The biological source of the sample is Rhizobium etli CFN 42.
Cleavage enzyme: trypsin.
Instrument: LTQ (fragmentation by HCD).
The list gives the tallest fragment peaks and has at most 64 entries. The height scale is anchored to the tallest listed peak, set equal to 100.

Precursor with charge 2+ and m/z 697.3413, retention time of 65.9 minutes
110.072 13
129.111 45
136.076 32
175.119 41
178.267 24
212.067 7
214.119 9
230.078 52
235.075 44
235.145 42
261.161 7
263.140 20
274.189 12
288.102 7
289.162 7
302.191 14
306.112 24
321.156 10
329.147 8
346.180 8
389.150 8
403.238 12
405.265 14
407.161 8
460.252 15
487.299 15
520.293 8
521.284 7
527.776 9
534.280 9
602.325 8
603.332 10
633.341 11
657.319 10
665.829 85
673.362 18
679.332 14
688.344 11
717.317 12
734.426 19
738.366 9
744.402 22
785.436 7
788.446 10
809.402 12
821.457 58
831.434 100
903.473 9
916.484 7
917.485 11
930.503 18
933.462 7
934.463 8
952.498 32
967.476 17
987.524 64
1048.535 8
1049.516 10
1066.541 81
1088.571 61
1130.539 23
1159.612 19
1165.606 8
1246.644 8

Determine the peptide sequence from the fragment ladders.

For precursor m/z 697.3413 and charge 2+: neutral mass 1392.668 Da.

Series: y; read from: C-terminus; start: water plus a proton (19.018):
y1 175.119: +156.101 = R
y2 289.162: +114.043 = N
y4 487.299: +198.137 = possibly V + V
y5 602.325: +115.026 = D
y6 673.362: +71.037 = A
y7 744.402: +71.040 = A
y8 831.434: +87.032 = S
y9 930.503: +99.069 = V
y10 987.524: +57.021 = G
y11 1088.571: +101.047 = T
y12 1159.612: +71.041 = A
y13 1246.644: +87.032 = S
Intact peptide (MH+) less the final y ion: 147.03 = M(+15.99)

b series read N-terminus first; origin at a proton (1.007):
b2 235.075: +234.068 = a gap consistent with M(+15.99) + S
b3 306.112: +71.037 = A
b4 407.161: +101.049 = T

That gives M[+15.9949]SATGVSAAD(198.137 Da)NR; these steps do not settle the rest.

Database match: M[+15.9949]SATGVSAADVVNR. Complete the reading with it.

The gap of 198.137 is VV, calculated 198.137.
Calculated mass 1392.667 Da; observed 1392.668 Da.

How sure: 0.99
What each peak is: 175.12 y1, 289.16 y2, 487.30 y4, 602.33 y5, 673.36 y6, 744.40 y7, 831.43 y8, 930.50 y9, 987.52 y10, 1088.57 y11, 1159.61 y12, 1246.64 y13, 235.08 b2, 306.11 b3, 407.16 b4, 288.10 b3-H2O, 389.15 b4-H2O, 657.32 b8-CH4SO, 688.34 precursor-H2O^2